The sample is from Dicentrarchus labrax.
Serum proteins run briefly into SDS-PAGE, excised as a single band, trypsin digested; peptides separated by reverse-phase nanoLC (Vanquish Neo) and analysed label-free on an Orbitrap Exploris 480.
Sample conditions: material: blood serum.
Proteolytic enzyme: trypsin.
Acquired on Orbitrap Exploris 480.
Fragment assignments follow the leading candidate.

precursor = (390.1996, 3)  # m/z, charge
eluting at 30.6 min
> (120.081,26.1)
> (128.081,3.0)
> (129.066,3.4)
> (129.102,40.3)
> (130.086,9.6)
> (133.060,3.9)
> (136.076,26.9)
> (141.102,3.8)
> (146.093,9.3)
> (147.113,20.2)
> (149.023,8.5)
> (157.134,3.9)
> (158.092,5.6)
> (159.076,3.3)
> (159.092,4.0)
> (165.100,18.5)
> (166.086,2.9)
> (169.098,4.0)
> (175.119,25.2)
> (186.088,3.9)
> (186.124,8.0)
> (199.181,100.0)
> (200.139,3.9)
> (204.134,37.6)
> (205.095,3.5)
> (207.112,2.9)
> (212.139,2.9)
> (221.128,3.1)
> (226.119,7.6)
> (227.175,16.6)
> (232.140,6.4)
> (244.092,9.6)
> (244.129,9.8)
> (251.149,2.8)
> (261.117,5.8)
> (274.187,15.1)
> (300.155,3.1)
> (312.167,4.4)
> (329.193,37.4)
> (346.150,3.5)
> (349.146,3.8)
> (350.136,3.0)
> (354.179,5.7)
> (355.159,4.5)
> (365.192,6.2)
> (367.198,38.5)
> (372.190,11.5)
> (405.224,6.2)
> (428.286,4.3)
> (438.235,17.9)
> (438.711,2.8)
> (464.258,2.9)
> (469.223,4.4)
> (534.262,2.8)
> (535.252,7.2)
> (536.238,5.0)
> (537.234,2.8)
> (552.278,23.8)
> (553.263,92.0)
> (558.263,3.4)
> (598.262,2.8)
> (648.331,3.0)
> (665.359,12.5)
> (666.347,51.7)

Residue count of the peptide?
Residues: 11.

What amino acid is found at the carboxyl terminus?
R (arginine).

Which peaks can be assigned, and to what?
{"y1": 175.12, "y2": 232.14, "y3": 329.19, "y3^2+": 165.10, "y6": 558.26, "b3": 365.19, "b4": 464.26, "y1-NH3": 158.09, "y3-NH3": 312.17, "a2": 200.14, "imm F": 120.08}

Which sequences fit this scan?
1. NIHVFGGDPGR | 98%

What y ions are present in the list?
y1, y2, y3 and y6.

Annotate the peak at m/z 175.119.
m/z 175.119 is identified as y1, representing the last residue (R), charge 1+.

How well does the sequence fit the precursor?
The computed m/z is 390.2001; the error is therefore -1.3 ppm.

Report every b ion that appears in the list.
b3 and b4.